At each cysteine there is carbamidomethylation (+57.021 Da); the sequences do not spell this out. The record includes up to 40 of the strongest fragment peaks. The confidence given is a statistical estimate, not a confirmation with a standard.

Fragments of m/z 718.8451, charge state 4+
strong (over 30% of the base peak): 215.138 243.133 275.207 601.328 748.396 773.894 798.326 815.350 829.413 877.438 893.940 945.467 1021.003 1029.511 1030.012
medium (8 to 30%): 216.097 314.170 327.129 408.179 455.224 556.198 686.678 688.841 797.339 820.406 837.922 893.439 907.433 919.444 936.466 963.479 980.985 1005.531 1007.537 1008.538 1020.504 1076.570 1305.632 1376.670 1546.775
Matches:
1. LEATGDNNPASQQGLANDAKEFPGGDKK: 0.99
Theoretical neutral mass: 2871.3635 Da
Intensity explained: 89%
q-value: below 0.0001
Protein's organism: Flavobacterium johnsoniae
Neutral mass: 2871.351 Da
Order taken from the database: L1-E2, T4-N8, S11-Q12, G14-L15, N17-D18, P23-D26
Marked peaks:
- 275.207: y2
- 601.328: y6
- 748.396: y7
- 877.438: y8
- 1005.531: y9
- 1076.570: y10
- 1305.632: y12
- 1376.670: y13
- 688.841: y13^2+
- 1546.775: y15
- 773.894: y15^2+
- 837.922: y16^2+
- 945.467: y18^2+
- 980.985: y19^2+
- 1029.511: y20^2+
- 686.678: y20^3+
- 243.133: b2
- 314.170: b3
- 815.350: b8
- 829.413: y16-17^2+
- 893.439: y17-17^2+
- 936.466: y18-18^2+
- 1020.504: y20-18^2+
- 1021.003: y20-17^2+
- 797.339: b8-18
- 798.326: b8-17
- 215.138: a2
- 216.097: internal SQ
- 327.129: internal PGGD
- 455.224: internal PGGDK
- 893.940: y17-17^2+ iso1
- 1030.012: y20^2+ iso1

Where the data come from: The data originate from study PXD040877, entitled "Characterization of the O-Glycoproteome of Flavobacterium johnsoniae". Species of origin: Flavobacterium johnsoniae UW101. The sample: strain: UW101; extract: SDS-PAGE gel bands, trypsin digest. Peptides were generated by digestion with trypsin. Instrument = Orbitrap Fusion Lumos.